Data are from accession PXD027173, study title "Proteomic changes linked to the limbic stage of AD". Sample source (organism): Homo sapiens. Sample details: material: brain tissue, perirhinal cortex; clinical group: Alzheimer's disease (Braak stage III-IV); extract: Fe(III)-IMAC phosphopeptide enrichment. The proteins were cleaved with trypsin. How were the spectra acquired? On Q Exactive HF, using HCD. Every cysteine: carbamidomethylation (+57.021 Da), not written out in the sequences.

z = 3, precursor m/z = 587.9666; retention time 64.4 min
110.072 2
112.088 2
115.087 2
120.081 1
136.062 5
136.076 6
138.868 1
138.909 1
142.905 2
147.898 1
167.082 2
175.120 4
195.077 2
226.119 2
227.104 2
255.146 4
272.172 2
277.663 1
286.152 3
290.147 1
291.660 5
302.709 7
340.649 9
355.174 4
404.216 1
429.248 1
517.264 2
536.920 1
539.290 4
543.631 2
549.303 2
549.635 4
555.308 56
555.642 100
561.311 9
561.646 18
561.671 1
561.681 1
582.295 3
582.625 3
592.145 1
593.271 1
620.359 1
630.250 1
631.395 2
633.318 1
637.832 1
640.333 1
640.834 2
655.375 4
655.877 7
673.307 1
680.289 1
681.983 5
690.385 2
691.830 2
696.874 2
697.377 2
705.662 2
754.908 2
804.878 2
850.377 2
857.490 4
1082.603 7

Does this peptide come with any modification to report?
Yes. Reportable: phosphorylation on S3.

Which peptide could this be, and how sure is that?
RES(ph)ARPQPEFVLPR
Reliability: 99%
Competing matches: none

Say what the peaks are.
112.088,imm(R-NH3)
120.081,imm(F)
175.120,y1+
255.146,y2-NH3+
272.172,y2+
286.152,b2+
291.660,b5-H3PO4++
340.649,b5++
355.174,b3-H3PO4+
404.216,b7-H3PO4++
429.248,y7++
517.264,b9-H3PO4++
555.308,precursor-H3PO4+++
555.642,precursor-H3PO4+++ isotope
582.295,precursor-NH3+++
582.625,precursor-NH3+++ isotope
631.395,y5+
640.333,b11-H3PO4++
640.834,b11-H3PO4++ isotope
655.375,y11++
680.289,b5+
696.874,b12-H3PO4++
697.377,b12-H3PO4++ isotope
857.490,y7+
1082.603,y9+

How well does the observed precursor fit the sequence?
Taking 587.9647 as the calculated m/z, the error equals +3.2 ppm.

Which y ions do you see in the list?
y1, y2, y5, y7, y9 and y11.

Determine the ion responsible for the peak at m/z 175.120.
m/z 175.120, ion y1+, the last residue (R), charge 1+.

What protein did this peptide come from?
Caytaxin (ATCAY, Q86WG3), residues 332 to 345.